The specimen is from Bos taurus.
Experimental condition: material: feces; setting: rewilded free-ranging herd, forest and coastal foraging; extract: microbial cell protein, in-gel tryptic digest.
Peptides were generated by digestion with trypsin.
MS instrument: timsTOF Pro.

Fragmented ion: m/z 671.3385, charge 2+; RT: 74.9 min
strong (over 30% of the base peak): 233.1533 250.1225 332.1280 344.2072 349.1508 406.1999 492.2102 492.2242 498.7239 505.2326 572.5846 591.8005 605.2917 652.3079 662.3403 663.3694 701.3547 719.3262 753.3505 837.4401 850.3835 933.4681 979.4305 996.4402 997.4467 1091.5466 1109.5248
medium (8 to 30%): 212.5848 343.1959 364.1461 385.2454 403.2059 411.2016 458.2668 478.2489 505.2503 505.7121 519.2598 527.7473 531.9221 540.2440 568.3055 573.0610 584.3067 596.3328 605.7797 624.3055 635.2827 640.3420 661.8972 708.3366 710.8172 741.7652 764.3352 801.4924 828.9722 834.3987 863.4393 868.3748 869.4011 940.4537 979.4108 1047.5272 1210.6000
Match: NYAGVFTDAGLTL, probability 99%
Mods: none
Molecular formula: C61H92N14O20
Error: +0.9 ppm
Intensity explained: 41%
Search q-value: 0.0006
Source protein: Complement C3 (C3, Q2UVX4)
Protein positions: 632-644
Neutral mass: 1340.662 Da
Termini: one end was not made by the enzyme
What each peak is: 997.4467 -> b10+ M+1 | 233.1533 -> y2+ | 996.4402 -> b10+ | 349.1508 -> b3+ | 837.4401 -> y8+ | 505.2326 -> b5+ | 1109.5248 -> b11+ | 652.3079 -> b6+ | 662.3403 -> precursor-H2O++ | 250.1225 -> a2+ | 753.3505 -> b7+ | 850.3835 -> b8-H2O+ | 332.1280 -> b3-NH3+ | 385.2454 -> y4-H2O+ | 635.2827 -> b6-NH3+ | 868.3748 -> b8+ | 343.1959 -> int. AGLT | 979.4108 -> b10-NH3+